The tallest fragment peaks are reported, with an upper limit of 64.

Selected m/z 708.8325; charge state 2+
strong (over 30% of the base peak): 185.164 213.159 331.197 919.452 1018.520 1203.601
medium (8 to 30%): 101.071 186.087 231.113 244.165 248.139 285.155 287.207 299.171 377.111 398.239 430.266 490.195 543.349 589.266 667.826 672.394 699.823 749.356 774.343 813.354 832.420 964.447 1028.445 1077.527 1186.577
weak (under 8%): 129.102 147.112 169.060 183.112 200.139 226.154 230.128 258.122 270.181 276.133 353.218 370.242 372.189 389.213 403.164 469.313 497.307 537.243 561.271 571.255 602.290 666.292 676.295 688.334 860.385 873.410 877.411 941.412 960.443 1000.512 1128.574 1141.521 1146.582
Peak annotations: {"537.243": "y4", "666.292": "y5 +E", "813.354": "y6 +F", "941.412": "y7 +Q", "1028.445": "y8 +S", "1141.521": "y9 +L", "276.133": "b2 +QF", "389.213": "b3 +L", "602.290": "y5-CH4SO", "749.356": "y6-CH4SO", "877.411": "y7-CH4SO", "964.447": "y8-CH4SO", "1077.527": "y9-CH4SO", "258.122": "b2-H2O", "372.189": "b3-NH3", "101.071": "a1", "248.139": "a2", "699.823": "precursor-H2O 2+"}
ID: QFLSQFEM(+15.99)QSR
Assignment confidence: probable, 90%
Mods: oxidation on M8; Molecular formula: C61H93N17O20S; Theoretical neutral mass: 1415.6503 Da; Error: +0.1 ppm; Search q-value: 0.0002; Residues whose order the peaks leave open: Q1-F2, M8-R11

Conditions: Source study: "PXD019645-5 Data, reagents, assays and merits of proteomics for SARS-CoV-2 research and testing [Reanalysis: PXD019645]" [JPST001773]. The digestion used trypsin. Acquisition was done on Orbitrap Fusion Lumos.